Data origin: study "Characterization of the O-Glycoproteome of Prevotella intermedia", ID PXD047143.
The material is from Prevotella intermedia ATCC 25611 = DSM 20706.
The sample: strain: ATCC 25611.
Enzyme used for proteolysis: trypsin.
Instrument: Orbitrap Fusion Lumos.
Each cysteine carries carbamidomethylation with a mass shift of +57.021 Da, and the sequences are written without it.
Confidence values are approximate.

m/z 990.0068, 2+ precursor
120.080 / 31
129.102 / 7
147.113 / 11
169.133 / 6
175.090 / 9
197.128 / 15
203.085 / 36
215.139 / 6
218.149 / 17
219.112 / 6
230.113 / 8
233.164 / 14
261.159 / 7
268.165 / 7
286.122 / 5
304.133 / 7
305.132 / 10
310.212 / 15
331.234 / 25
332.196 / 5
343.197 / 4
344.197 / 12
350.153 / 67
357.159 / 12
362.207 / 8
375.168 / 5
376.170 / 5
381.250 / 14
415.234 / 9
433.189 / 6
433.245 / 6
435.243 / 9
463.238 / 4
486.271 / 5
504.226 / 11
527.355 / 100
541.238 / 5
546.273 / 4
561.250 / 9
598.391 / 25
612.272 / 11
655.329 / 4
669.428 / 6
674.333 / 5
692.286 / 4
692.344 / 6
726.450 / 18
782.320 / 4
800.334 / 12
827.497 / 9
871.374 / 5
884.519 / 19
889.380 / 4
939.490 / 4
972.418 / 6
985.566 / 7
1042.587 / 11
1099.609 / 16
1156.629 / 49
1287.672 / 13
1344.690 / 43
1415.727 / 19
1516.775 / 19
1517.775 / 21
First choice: MAFITAGMGGGTGTGAAPVIAK (0.99)
Mods: none; Mass error: -1.3 ppm; Protein: Cell division protein FtsZ (ftsZ, A0A1P8JI24); Protein positions: 104-125; Protein's organism: Prevotella intermedia
Assigned peaks:
ion	m/z
Imm-F	120.080
y1-H2O	129.102
y1	147.113
int PV-CO	169.133
a2	175.090
int PV	197.128
b2	203.085
int IT	215.139
y2	218.149
int AF	219.112
int TAG	230.113
int FI-CO	233.164
int FI	261.159
int APV	268.165
int PVI	310.212
y3	331.234
int AFI	332.196
int ITAG	343.197
int FIT-H2O	344.197
b3	350.153
int FIT	362.207
int APVI	381.250
int AFIT	433.245
a4	435.243
b4	463.238
y5	527.355
b5-H2O	546.273
y6	598.391
y7	669.428
b7-H2O	674.333
b7	692.344
y8	726.450
y9	827.497
y10	884.519
y11	985.566
y12	1042.587
y13	1099.609
y14	1156.629
y15	1287.672
y16	1344.690
y17	1415.727
y18	1516.775
y18 M+1	1517.775